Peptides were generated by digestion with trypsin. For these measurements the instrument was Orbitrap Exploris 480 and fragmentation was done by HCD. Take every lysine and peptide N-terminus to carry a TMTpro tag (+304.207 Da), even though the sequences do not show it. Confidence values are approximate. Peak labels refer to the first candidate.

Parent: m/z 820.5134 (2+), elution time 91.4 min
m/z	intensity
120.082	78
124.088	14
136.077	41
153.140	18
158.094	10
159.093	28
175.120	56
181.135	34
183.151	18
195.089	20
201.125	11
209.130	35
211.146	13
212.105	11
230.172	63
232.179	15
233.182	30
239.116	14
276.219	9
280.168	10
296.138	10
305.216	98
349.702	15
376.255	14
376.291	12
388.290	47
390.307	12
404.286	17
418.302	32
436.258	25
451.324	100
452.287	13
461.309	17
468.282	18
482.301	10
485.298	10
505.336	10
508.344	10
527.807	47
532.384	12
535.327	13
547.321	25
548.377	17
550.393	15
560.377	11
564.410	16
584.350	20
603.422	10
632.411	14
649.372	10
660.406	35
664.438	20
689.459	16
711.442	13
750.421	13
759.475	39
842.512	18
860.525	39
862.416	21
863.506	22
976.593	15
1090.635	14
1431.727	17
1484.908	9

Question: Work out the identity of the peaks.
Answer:
ion	m/z
y1	451.324
y2	550.393
y3	664.438
b1	436.258
b2	535.327
b3	649.372
b4	750.421
b5	863.506
b6	976.593
b7	1090.635
y2-18	532.384
whole tag	305.216

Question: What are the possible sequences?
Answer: MVNTLLNVK (0.99)